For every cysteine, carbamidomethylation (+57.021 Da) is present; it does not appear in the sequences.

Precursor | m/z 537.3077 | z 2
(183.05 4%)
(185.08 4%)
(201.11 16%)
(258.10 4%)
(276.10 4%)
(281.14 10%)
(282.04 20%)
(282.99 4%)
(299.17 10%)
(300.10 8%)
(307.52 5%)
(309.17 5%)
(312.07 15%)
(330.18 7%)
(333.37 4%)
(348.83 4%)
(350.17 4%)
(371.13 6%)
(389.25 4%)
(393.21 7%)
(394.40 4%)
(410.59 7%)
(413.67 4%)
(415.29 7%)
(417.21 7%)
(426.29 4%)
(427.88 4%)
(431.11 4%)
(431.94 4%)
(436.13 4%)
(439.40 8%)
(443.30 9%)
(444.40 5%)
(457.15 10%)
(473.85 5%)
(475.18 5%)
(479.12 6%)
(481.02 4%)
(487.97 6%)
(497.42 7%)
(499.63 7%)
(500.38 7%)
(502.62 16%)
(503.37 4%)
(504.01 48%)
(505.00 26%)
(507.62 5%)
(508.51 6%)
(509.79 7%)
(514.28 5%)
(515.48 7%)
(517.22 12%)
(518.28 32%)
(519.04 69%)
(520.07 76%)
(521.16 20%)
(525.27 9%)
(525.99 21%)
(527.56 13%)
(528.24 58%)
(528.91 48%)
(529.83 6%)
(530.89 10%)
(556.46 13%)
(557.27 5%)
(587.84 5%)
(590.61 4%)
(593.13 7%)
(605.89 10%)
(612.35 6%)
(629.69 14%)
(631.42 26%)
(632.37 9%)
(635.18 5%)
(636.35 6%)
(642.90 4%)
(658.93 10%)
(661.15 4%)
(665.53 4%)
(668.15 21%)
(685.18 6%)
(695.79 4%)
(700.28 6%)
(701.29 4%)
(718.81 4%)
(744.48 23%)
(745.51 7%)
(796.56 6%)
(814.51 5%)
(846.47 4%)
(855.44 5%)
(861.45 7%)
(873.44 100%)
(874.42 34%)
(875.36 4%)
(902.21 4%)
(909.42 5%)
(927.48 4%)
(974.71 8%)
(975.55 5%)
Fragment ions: 873.44 y7, 528.24 parent-H2O 2+, 874.42 y7 isotope, 518.28 y4, 631.42 y5, 744.48 y6, 201.11 b2, 556.46 b5, 632.37 y5 isotope, 443.30 b4, 330.18 b3, 500.38 y4-H2O, 745.51 y6 isotope, 814.51 b7, 909.42 b8-H2O, 557.27 b5 isotope, 389.25 y3, 927.48 b8, 183.05 b2-H2O
Peptide: VTELLEELK, probability 0.99
Modified residues: none | Monoisotopic mass: 1072.6016 Da | Explained intensity: 32% | Bond coverage: 7 of 8 | Protein match: RanBD1 domain-containing protein (KP509_09G056500, A0A8T2U0G1) | Precursor neutral mass: 1072.601 Da | Order not shown by the fragments: V1-T2

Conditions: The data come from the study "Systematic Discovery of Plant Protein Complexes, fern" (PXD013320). The sample was sourced from Ceratopteris richardii. Conditions of this sample: run type: fraction series; material: frond extract; extract: native extract, size exclusion chromatography. The peptides result from digestion with trypsin. The mass spectrometer used for acquisition was Orbitrap Fusion. MS2 resolution: low (0.5 m/z tolerance).